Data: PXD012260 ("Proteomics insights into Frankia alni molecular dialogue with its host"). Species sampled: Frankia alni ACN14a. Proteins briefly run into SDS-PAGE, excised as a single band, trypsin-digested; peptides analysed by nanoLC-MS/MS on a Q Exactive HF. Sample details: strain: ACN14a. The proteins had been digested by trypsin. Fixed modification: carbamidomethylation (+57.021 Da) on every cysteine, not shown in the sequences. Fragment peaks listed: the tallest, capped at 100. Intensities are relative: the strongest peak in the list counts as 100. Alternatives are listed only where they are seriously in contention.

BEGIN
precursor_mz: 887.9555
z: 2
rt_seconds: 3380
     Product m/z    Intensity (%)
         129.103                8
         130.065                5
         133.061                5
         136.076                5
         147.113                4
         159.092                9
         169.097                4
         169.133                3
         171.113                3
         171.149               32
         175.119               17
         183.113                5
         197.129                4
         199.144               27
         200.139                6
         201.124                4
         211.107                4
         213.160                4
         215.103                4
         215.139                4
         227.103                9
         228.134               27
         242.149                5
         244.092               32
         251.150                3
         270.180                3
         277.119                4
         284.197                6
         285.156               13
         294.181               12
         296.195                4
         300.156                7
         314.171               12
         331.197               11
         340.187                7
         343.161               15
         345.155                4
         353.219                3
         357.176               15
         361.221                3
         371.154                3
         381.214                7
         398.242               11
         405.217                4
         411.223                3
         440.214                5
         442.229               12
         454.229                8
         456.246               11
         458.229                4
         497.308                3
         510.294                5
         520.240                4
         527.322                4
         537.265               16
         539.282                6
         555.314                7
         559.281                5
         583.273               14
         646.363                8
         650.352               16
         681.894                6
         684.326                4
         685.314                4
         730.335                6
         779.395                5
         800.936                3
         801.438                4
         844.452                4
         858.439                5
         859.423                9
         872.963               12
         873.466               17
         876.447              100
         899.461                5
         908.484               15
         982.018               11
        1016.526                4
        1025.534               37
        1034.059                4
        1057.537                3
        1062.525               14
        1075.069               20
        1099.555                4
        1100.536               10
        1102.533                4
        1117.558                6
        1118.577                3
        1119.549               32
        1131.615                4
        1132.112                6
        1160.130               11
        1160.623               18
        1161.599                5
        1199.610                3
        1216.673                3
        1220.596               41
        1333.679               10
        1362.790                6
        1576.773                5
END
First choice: VVDQLTGWPELNEFK (0.99)
Modified residues: none; Mass error: +1.5 ppm; Share of listed intensity explained: 48%; Bonds covered: 12 of 14; Protein match: DSBA-like thioredoxin domain-containing protein (FRAAL2315, Q0RNC5); Residues: 192-206; Neutral mass: 1773.896 Da
Fragment matches:
m/z 129.103: y1-H2O+
m/z 147.113: y1+
m/z 159.092: imm W
m/z 171.149: a2+
m/z 199.144: b2+
m/z 294.181: y2+
m/z 314.171: b3+
m/z 340.187: internal-PEL
m/z 343.161: internal-VDQ
m/z 345.155: internal-TGW
m/z 357.176: internal-DQL
m/z 405.217: y3-H2O+
m/z 442.229: b4+
m/z 454.229: internal-PELN
m/z 456.246: internal-VDQL
m/z 520.240: y4-NH3+
m/z 527.322: a5+
m/z 537.265: y4+
m/z 555.314: b5+
m/z 583.273: internal-PELNE
m/z 650.352: y5+
m/z 779.395: y6+
m/z 858.439: y7-H2O+
m/z 859.423: y7-NH3+
m/z 876.447: y7+
m/z 899.461: b8+
m/z 1062.525: y8+
m/z 1119.549: y9+
m/z 1220.596: y10+
m/z 1333.679: y11+
m/z 1576.773: y13+